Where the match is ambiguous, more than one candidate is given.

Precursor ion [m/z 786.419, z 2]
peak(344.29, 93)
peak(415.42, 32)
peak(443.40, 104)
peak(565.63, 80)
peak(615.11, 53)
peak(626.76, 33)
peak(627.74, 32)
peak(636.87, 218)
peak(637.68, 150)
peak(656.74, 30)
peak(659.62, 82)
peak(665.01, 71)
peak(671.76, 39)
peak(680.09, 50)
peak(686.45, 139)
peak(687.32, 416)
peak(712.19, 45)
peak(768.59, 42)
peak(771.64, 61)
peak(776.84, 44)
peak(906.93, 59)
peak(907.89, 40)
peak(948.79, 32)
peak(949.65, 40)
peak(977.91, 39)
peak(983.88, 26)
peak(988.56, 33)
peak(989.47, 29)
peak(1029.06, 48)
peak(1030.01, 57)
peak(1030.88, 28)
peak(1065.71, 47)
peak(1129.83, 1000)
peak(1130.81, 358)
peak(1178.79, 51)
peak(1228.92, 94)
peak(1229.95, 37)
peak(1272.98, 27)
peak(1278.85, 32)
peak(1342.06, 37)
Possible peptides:
  TEIVPLQLDETWK (confidence 90%)
Chemical formula: C72H114N16O23
Explained intensity: 49%
Cleavages seen: 3 of 12
Neutral mass: 1570.823 Da
Residues whose order the peaks leave open: T1-E2, P5-K13
Interpreted peaks:
* 1129.83 = y9
* 565.63 = y9++
* 1228.92 = y10
* 615.11 = y10++
* 1342.06 = y11
* 671.76 = y11++
* 344.29 = b3
* 443.40 = b4
* 415.42 = a4
* 1130.81 = y9 iso1
* 1229.95 = y10 iso1

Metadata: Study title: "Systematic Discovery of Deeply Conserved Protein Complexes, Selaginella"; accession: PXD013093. The analysed material came from Selaginella moellendorffii. Conditions of this sample: run type: fraction series; material: green tissue; extract: native protein extract, size exclusion chromatography; fraction: SEC fraction 26. Digested with trypsin. Mass spectrometer: Orbitrap Fusion Lumos. Fragments were measured at unit resolution, so match them within 0.5 m/z.